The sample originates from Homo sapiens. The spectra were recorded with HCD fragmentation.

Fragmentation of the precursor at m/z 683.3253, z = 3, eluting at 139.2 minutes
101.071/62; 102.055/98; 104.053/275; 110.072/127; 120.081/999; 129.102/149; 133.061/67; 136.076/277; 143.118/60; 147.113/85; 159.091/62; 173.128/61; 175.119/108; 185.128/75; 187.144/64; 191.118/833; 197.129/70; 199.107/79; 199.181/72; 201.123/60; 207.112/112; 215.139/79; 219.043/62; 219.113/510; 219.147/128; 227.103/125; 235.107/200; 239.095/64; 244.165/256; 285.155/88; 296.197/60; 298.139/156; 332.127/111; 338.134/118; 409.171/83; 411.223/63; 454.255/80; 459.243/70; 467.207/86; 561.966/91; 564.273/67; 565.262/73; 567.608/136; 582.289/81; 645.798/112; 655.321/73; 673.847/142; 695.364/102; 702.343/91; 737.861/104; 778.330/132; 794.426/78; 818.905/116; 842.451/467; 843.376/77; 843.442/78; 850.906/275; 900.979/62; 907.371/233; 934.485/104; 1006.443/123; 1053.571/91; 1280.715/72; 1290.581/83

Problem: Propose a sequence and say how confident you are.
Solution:
  AFEPEALGNLVEGM[+15.9949]DFHR - very high

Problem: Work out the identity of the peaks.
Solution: 175.119 -> y1 +R, 459.243 -> y3 +FH, 778.330 -> y6 +GM[+15.9949]D, 907.371 -> y7 +E, 1006.443 -> y8 +V, 1290.581 -> y11 +GNL, 645.798 -> y11++, 702.343 -> y12++ +L, 737.861 -> y13++ +A, 850.906 -> y15++ +PE, 567.608 -> y15+++, 219.113 -> b2 +AF, 843.376 -> y7-CH4SO, 818.905 -> y15-CH4SO++, 191.118 -> a2, 185.128 -> internal AL, 199.107 -> internal EP-CO, 227.103 -> internal EP, 285.155 -> internal LGN, 298.139 -> internal PEA, 411.223 -> internal PEAL, 582.289 -> internal PEALGN, 102.055 -> imm(E), 104.053 -> imm(M), 110.072 -> imm(H), 120.081 -> imm(F)